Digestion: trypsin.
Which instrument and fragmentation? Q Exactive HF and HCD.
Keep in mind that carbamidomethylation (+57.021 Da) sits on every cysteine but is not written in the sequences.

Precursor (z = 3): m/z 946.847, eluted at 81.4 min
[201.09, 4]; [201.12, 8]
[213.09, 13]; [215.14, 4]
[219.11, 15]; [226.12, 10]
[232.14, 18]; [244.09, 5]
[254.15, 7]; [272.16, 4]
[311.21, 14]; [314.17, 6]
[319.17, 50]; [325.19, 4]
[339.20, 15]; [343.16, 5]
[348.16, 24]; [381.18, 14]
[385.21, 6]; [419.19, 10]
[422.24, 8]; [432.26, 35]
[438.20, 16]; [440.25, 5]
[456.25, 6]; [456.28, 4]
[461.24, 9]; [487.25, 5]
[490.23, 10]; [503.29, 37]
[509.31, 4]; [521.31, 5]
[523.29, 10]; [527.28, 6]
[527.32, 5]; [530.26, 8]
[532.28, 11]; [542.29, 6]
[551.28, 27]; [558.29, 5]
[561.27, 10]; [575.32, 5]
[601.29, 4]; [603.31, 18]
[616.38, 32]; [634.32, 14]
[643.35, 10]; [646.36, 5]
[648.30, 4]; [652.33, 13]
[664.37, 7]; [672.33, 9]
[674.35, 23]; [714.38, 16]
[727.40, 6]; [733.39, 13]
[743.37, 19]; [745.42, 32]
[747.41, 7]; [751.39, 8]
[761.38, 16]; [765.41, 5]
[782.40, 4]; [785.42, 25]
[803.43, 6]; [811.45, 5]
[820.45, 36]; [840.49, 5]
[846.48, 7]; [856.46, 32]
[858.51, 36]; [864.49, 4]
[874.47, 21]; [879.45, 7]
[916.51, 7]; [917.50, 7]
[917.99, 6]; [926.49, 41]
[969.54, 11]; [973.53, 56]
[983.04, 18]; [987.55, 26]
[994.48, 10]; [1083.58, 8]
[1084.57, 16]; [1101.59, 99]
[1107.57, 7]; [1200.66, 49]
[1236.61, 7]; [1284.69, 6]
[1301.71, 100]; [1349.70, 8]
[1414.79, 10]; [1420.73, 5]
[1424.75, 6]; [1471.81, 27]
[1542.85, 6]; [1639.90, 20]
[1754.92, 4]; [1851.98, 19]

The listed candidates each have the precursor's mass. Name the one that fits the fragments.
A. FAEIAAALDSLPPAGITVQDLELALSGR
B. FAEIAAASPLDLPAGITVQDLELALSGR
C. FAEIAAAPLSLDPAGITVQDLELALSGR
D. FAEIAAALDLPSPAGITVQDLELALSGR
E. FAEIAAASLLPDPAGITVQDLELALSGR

The answer is E.

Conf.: almost certain
Peak identities: y_2 232.14, y_3 319.17, y_4 432.26, y_5 503.29, y_6 616.38, y_7 745.42, y_8 858.51, y_9 973.53, y_10 1101.59, y_11 1200.66, y_12 1301.71, y_13 1414.79, y_14 1471.81, y_15 1542.85, y_16 1639.90, y_16++ 820.45, y_17 1754.92, y_18 1851.98, y_18++ 926.49, y_19++ 983.04, b_2 219.11, b_3 348.16, b_4 461.24, b_5 532.28, b_6 603.31, b_7 674.35, b_8 761.38, b_9 874.47, b_10 987.55, b_15 1424.75, y_7-H2O 727.40, y_8-H2O 840.49, y_10-H2O 1083.58, y_10-NH3 1084.57, y_10-H2O++ 542.29, y_16-H2O++ 811.45, y_18-H2O++ 917.50, y_18-NH3++ 917.99, b_8-H2O 743.37, b_9-H2O 856.46, b_10-H2O 969.54, b_14-H2O 1349.70, a_6 575.32, a_7 646.36, a_8 733.39, a_9 846.48, int AE 201.09, int SL 201.12, int PD 213.09, int IT 215.14, int PAG 226.12, int QD 244.09, int ASL-H2O 254.15, int ASL 272.16, int AEI 314.17, int PAGI 339.20, int VQD 343.16, int PDPA 381.18, int AEIA 385.21, int PDPAG 438.20, int PAGIT 440.25, int VQDL 456.25, int PDPAGI 551.28